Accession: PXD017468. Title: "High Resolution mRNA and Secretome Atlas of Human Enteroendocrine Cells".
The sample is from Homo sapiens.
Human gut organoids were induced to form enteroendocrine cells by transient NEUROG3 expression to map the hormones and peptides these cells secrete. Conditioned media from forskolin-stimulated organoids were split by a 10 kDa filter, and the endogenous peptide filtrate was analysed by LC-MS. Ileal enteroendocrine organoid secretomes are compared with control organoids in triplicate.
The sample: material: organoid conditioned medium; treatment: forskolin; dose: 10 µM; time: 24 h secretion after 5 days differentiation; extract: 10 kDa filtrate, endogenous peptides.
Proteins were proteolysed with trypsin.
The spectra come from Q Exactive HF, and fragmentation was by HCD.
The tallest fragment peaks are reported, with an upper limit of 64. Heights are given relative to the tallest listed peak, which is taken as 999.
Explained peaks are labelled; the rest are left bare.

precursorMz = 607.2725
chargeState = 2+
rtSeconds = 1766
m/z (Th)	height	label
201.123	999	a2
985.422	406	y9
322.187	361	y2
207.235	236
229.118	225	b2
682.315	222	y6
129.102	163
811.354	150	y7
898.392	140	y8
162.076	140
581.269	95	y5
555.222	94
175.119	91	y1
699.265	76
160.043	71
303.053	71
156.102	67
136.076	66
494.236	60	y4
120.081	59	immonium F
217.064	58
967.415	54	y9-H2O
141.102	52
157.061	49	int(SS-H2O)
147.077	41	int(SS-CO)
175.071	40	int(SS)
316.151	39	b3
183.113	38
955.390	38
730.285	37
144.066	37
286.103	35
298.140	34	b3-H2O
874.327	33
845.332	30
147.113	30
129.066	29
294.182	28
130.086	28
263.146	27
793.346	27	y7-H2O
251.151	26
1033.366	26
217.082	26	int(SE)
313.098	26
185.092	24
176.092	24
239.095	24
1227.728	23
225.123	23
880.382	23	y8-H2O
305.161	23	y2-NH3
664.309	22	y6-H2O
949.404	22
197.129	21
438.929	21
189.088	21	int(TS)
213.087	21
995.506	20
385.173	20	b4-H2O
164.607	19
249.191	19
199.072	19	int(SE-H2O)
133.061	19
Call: DISSETSGDFR
Probability: 99%
PTMs: none; Formula: C49H76N14O22; Mass error: +3.8 ppm; Backbone bonds with an ion: 8 of 10; Protein: Annexin A3 (ANXA3, P12429); Organism: Homo sapiens; Specificity: one end was not made by the enzyme; Order not fixed by the main ion series: D1-I2, G8-D9